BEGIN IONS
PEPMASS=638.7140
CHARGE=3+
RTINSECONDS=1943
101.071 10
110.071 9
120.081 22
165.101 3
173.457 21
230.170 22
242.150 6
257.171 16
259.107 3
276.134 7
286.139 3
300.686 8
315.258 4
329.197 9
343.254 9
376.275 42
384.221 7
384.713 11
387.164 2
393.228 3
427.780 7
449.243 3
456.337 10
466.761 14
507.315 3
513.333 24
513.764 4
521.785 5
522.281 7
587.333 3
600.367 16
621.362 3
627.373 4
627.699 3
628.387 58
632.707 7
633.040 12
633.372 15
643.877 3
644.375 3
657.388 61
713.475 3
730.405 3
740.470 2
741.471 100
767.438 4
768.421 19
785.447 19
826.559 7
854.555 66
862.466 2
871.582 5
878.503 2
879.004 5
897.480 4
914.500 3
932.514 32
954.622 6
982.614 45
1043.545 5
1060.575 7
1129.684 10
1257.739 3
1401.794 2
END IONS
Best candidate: [+229.1629]-IIGDLLQFQGSHK[+229.1629], firm
Elemental formula: C82[13C]8H146N20[15N]2O23; Theoretical neutral mass: 1913.1140 Da; Intensity explained: 91%; Precursor neutral mass: 1913.120 Da
Fragment ions: immonium Q at 101.071, immonium H at 110.071, immonium F at 120.081, cleaved tag at 230.170, internal LQ at 242.150, y2^2 at 257.171, internal QF at 276.134, internal IGD at 286.139, y3^2 at 300.686, a1 at 315.258, y4^2 at 329.197, b1 at 343.254, y1 at 376.275, y5-H2O^2 at 384.221, y5-NH3^2 at 384.713, y5^2 at 393.228, b2 at 456.337, y6^2 at 466.761, y2 at 513.333, y7-H2O^2 at 521.785, y7-NH3^2 at 522.281, y8^2 at 587.333, y3 at 600.367, b4 at 628.387, parent-H2O^3 at 632.707, parent-NH3^3 at 633.040, parent-NH3^3 13C at 633.372, y9^2 at 643.877, y9^2 13C at 644.375, y4 at 657.388, a5 at 713.475, b5 at 741.471, y5-H2O at 767.438, y5-NH3 at 768.421, y5 at 785.447, a6 at 826.559, b6 at 854.555, y6-H2O at 914.500, y6 at 932.514, a7 at 954.622, b7 at 982.614, y7-NH3 at 1043.545, y7 at 1060.575, b8 at 1129.684, b9 at 1257.739, b11 at 1401.794

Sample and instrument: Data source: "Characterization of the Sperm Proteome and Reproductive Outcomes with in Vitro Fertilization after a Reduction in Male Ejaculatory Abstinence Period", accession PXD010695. The origin of the sample is Homo sapiens. Experimental condition: material: sperm from semen; clinical group: normal. The sample was digested using trypsin. Fragmentation by HCD; spectra measured on Orbitrap Fusion.